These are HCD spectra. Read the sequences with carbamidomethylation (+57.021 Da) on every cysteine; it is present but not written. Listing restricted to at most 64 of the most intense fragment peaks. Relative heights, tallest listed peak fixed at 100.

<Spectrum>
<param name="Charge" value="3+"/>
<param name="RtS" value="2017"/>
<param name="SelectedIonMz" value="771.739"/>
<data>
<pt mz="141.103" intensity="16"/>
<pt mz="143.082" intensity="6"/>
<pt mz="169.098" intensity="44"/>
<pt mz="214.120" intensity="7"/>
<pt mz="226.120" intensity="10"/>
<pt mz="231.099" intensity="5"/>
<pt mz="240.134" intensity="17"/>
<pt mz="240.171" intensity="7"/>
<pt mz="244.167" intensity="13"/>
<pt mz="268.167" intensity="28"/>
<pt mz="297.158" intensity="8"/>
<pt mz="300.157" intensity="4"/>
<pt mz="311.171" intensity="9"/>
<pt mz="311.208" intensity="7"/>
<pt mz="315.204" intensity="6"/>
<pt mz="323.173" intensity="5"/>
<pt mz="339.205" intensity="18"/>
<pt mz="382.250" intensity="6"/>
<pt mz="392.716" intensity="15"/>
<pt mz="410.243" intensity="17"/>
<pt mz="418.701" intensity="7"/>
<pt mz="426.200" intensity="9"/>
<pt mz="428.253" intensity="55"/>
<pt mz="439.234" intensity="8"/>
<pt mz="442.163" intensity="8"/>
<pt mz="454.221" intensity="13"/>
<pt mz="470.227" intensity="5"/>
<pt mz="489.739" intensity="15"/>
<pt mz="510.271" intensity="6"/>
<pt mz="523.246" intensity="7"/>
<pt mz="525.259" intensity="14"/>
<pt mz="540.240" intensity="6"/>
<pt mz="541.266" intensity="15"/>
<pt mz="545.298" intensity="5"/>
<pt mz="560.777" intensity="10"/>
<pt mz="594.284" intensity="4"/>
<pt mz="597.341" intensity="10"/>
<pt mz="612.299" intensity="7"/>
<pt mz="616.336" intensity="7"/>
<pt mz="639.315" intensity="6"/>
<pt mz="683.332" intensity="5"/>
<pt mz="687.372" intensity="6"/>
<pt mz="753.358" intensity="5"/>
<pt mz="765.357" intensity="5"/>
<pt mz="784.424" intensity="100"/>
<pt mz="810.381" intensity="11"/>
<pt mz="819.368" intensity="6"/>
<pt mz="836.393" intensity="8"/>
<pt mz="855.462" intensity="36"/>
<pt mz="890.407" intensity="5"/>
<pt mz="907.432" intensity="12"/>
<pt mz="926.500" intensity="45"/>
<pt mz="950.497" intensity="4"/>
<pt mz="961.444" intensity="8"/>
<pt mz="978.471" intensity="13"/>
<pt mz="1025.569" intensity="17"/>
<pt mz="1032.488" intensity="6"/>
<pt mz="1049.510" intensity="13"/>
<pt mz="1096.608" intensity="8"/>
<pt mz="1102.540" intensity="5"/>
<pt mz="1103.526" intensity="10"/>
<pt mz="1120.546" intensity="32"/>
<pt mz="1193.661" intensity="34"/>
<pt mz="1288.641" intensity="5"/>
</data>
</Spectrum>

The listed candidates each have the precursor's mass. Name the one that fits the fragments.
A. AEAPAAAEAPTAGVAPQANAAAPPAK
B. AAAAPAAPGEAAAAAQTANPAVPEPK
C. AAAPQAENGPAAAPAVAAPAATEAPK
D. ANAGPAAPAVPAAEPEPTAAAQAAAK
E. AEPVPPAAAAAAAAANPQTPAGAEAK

AAAPQAENGPAAAPAVAAPAATEAPK, listed as C. Matches among the b and y ions: 1 for A, 3 for B, 25 for C, 0 for D and 0 for E.

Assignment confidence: high
Interpreted peaks:
mz,ion
244.167,y_2
315.204,y_3
545.298,y_5
616.336,y_6
687.372,y_7
784.424,y_8
392.716,y_8(2+)
855.462,y_9
926.500,y_10
1025.569,y_11
1096.608,y_12
1193.661,y_13
143.082,b_2
214.120,b_3
311.171,b_4
439.234,b_5
510.271,b_6
639.315,b_7
753.358,b_8
810.381,b_9
907.432,b_10
978.471,b_11
1049.510,b_12
1120.546,b_13
1288.641,b_15
300.157,y_6-NH3(2+)
890.407,b_10-NH3
961.444,b_11-NH3
1032.488,b_12-NH3
1102.540,b_13-H2O
1103.526,b_13-NH3
141.103,int AP-CO
169.098,int AP
226.120,int PQ
231.099,int TE
240.134,int AAP
268.167,int PAV
297.158,int APQ
339.205,int APAV
410.243,int PAVAA
426.200,int PQAE
470.227,int PAATE
541.266,int PAATEA